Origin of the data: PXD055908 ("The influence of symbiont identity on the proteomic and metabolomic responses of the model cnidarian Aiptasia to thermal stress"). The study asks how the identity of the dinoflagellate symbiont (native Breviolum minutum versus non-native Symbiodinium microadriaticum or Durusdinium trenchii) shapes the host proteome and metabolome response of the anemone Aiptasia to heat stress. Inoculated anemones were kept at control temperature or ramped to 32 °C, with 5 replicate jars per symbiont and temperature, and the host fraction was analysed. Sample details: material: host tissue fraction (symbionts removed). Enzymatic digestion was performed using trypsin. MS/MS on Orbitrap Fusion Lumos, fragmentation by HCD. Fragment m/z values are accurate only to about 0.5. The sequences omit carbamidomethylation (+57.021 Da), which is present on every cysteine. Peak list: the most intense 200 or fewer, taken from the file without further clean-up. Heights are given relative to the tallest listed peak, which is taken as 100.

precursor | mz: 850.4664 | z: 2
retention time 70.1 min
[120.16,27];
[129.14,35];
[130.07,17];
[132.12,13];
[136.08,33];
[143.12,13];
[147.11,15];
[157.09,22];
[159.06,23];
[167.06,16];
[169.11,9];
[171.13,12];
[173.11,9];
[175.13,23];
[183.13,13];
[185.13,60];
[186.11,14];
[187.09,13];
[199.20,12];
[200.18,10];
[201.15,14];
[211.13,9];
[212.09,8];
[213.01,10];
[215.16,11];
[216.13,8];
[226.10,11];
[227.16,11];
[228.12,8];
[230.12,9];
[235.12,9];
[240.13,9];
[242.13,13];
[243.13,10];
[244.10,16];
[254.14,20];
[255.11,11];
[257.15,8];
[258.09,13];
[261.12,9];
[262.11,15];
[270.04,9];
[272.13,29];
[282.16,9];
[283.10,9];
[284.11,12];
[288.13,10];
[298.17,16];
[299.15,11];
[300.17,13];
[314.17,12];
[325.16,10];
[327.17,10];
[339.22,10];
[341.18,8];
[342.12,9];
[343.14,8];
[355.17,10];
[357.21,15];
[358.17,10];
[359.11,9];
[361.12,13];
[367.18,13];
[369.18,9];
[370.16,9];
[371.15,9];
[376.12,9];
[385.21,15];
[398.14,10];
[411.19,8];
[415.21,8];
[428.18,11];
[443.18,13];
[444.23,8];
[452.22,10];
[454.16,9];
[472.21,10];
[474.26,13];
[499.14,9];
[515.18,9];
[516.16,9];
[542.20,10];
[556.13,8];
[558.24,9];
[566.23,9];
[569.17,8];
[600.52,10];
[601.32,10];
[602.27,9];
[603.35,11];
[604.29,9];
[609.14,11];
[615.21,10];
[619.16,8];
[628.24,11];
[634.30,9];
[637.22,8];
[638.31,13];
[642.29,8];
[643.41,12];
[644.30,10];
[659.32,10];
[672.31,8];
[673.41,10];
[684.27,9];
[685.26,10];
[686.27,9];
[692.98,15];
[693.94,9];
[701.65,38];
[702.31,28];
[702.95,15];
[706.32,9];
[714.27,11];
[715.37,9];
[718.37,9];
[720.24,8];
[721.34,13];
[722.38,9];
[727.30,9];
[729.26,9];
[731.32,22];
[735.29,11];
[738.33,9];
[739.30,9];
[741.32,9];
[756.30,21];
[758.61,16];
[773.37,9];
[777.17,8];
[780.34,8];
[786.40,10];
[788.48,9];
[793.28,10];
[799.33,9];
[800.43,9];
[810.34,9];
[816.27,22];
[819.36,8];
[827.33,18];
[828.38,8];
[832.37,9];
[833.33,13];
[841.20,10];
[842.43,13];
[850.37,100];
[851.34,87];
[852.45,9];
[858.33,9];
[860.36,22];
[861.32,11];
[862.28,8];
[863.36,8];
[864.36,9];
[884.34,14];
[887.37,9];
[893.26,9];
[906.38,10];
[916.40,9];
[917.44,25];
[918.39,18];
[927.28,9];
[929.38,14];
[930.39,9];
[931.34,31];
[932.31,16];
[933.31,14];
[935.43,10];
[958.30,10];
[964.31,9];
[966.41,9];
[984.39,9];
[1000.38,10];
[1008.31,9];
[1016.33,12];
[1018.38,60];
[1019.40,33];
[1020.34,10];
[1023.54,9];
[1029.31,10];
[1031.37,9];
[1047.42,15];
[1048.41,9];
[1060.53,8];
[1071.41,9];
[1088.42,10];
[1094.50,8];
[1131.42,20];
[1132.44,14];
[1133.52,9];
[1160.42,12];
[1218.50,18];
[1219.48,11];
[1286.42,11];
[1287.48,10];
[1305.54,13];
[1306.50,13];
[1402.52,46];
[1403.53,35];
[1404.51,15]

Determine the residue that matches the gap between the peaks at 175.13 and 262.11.
The distance between the peaks is 86.98, which fits the residue mass of serine (S), 87.03.

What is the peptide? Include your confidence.
IAIPSSLSAEQELVSR [99%]

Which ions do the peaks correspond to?
mz,ion
157.09,a(2)
175.13,y(1)
185.13,b(2)
262.11,y(2)
270.04,a(3)
298.17,b(3)
361.12,y(3)
367.18,a(4)
454.16,a(5)
474.26,y(4)
569.17,b(6)
701.65,y(13)^2
714.27,y(6)-NH3
731.32,y(6)
860.36,y(7)
861.32,y(7) 13C
931.34,y(8)
932.31,y(8) 13C
1018.38,y(9)
1019.40,y(9) 13C
1131.42,y(10)
1132.44,y(10) 13C
1218.50,y(11)
1219.48,y(11) 13C
1305.54,y(12)
1306.50,y(12) 13C
1402.52,y(13)
1403.53,y(13) 13C

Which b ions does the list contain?
b2, b3 and b6.

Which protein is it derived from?
Mannosylglycerate hydrolase MGH1-like glycoside hydrolase domain-containing protein (A0A913Y1G6), residues 372 to 387.

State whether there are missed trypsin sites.
No missed sites.